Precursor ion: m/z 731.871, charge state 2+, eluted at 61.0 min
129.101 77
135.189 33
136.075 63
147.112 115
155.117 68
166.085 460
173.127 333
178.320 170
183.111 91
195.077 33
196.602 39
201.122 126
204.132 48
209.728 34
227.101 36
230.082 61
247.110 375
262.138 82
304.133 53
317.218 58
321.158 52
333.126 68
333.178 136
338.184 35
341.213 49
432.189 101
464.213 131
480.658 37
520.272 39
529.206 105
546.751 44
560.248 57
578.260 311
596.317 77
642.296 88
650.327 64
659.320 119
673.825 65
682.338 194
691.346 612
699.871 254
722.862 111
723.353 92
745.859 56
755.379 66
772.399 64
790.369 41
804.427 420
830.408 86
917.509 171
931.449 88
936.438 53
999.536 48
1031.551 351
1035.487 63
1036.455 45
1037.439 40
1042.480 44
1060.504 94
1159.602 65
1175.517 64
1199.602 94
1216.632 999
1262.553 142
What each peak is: 147.112 -> y1, 262.138 -> y2, 333.178 -> y3, 464.213 -> y4, 578.260 -> y5, 691.346 -> y6, 804.427 -> y7, 917.509 -> y8, 1031.551 -> y9, 1159.602 -> y10, 1216.632 -> y11, 682.338 -> y12^2+, 247.110 -> b2, 304.133 -> b3, 432.189 -> b4, 659.320 -> b6, 772.399 -> b7, 999.536 -> b9, 129.101 -> y1-18, 560.248 -> y5-18, 1199.602 -> y11-17, 673.825 -> y12-17^2+, 183.111 -> b2-64, 529.206 -> b5-17, 642.296 -> b6-17, 755.379 -> b7-17, 699.871 -> parent-64^2+, 722.862 -> parent-18^2+, 723.353 -> parent-17^2+
First choice: VM[Oxidation]GQNLILNMADK
Probability correct: 0.99
Other contenders: none close
Explained intensity: 66%; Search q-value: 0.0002; Order taken from the database: none

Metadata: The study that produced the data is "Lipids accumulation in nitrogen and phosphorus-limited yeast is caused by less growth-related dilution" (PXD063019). Species in the dataset: Yarrowia lipolytica and Rhodotorula toruloides. Recorded for this sample: strain: IFO0880; material: cells; method: label-free data-dependent acquisition, Orbitrap Fusion Lumos. Proteolysis: trypsin. MS2 fragmentation method: HCD.